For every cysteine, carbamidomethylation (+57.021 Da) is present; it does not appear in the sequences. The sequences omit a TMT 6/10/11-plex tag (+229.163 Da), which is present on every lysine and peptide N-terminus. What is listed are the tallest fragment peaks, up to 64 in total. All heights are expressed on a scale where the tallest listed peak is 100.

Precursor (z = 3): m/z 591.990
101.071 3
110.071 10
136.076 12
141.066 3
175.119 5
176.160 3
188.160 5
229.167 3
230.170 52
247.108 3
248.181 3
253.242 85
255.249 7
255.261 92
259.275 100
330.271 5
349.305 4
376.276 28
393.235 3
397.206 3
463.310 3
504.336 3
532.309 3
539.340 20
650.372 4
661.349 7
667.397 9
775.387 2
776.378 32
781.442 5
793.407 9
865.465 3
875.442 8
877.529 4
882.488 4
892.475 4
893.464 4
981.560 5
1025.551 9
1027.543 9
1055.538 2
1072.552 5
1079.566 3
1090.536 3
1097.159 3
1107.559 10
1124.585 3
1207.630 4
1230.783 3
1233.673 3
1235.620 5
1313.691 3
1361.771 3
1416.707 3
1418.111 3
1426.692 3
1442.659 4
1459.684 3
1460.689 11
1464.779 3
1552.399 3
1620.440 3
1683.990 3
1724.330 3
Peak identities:
y1 376.276
y2 539.340
y3 667.397
y4 781.442
y5 882.488
y6 981.560
b1 393.235
b4 793.407
b4^2 397.206
b5 892.475
b7 1107.559
b8 1235.620
y5-NH3 865.465
y7-NH3 1079.566
y8-H2O 1207.630
b2-NH3 532.309
b3-NH3 661.349
b4-H2O 775.387
b4-NH3 776.378
b5-NH3 875.442
b7-NH3 1090.536
Imm-Q 101.071
Imm-Y 136.076
tag ion 230.170
Proposed peptide: YREDVTNQYK, 99%
Intensity explained: 36%
Backbone bonds with an ion: 7 of 9
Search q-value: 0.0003
Protein: protein-glutamine gamma-glutamyltransferase (MGAL_10B019005, A0A8B6HHP6)
Residues: 515-524
Neutral mass: 1772.948 Da

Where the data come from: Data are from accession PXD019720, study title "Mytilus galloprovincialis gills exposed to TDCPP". The sample material stems from Mytilus galloprovincialis. Sample details: run type: fraction series; material: gills; mixed conditions: control, solvent control (acetone) and TDCPP 10 µg/L at 7 and 28 days; extract: high pH reversed-phase peptide fraction; fraction: fraction 4. Protease: trypsin. The experiment used LTQ Orbitrap Elite as its mass spectrometer.